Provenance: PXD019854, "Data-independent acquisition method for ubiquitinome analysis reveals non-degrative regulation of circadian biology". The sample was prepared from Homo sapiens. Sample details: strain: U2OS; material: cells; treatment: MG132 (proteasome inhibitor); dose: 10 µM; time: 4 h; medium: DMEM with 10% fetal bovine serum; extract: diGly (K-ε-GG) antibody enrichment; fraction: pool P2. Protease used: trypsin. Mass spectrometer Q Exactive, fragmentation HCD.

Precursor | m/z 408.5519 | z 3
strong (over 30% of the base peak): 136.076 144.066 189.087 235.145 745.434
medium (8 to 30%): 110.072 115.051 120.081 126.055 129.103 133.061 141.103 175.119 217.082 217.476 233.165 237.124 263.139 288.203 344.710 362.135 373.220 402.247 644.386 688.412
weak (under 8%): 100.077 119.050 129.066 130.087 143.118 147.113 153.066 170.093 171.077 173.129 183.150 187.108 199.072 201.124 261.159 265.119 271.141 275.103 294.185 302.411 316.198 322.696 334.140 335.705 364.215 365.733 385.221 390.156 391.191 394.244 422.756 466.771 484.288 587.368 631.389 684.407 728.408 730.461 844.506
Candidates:
1. DTYVTK[GG]NLR: very high, 99%
PTMs: a diglycine remnant of ubiquitin on K6; Molecular formula: C52H86N16O18; Calculated monoisotopic mass: 1222.6306 Da; Bond coverage: 7 of 8; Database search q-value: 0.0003; From protein: Hormonally up-regulated neu tumor-associated kinase (HUNK, P57058); Protein's organism: Homo sapiens; Residues the ladder does not order: D1-T2
Matched peaks: 136.076 imm(Y), 173.129 internal VT-CO, 175.119 y_1, 189.087 a_2, 199.072 b_2-H2O, 201.124 internal VT, 217.082 b_2, 235.145 internal YV-CO, 237.124 internal TY-CO, 263.139 internal YV, 265.119 internal TY, 288.203 y_2, 322.696 y_4++, 362.135 b_3-H2O, 364.215 y_5-H2O++, 373.220 y_5++, 385.221 y_3-NH3, 402.247 y_3, 422.756 y_6++, 644.386 y_4, 728.408 y_5-NH3, 745.434 y_5, 844.506 y_6